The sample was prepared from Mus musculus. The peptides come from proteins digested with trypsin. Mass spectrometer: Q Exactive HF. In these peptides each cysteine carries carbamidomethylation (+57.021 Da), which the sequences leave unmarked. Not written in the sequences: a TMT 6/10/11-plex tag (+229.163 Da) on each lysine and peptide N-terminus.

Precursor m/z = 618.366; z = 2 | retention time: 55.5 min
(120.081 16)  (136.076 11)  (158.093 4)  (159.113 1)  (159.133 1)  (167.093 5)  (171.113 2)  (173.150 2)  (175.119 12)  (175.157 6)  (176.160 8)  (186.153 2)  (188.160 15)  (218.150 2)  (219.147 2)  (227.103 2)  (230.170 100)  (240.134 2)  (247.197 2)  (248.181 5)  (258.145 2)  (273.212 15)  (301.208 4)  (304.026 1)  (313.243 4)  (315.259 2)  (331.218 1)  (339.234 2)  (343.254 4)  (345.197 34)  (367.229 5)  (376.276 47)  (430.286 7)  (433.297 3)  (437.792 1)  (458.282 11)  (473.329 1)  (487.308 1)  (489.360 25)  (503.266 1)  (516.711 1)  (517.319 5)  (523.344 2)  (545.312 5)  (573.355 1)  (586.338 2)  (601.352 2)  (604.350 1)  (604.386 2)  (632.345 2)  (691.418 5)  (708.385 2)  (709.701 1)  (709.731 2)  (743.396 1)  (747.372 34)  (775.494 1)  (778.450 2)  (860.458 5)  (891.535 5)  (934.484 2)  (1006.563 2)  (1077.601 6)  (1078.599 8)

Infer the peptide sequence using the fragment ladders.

Precursor (2+) at m/z 618.366: neutral mass 1234.717 Da.

y ladder, starting at 19.018 for water plus a proton, read from the C-terminus:
y1 376.276: +357.258 = K(+229.16)
y2 489.360: +113.084 = L/I
y3 604.386: +115.026 = D
y4 691.418: +87.032 = S
y5 778.450: +87.032 = S
y6 891.535: +113.085 = L/I
The whole peptide (MH+) lies 344.19 above the last y ion, matching D with the terminal +229.16

The b ladder begins at 1.007 (a proton) and is read from the N-terminus:
b1 345.197: +344.190 = D with the terminal +229.16
b2 458.282: +113.085 = L/I
b3 545.312: +87.030 = S
b4 632.345: +87.033 = S
b5 747.372: +115.027 = D
b6 860.458: +113.086 = L/I
Difference between MH+ less water and the last b ion: 357.26 = K(+229.16)

Calculated mass 1234.717 Da; matched peptide DLSSDIK. Note that the steps do not separate L from I.

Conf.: near certain, 99%
Assignments: intact tag = 230.170; b1 = 345.197; y1 = 376.276; a2 = 430.286; b2 = 458.282; y2 = 489.360; a3 = 517.319; b3 = 545.312; a4 = 604.350; y3 = 604.386; b4 = 632.345; y4 = 691.418; b5 = 747.372; y5 = 778.450; b6 = 860.458; y6 = 891.535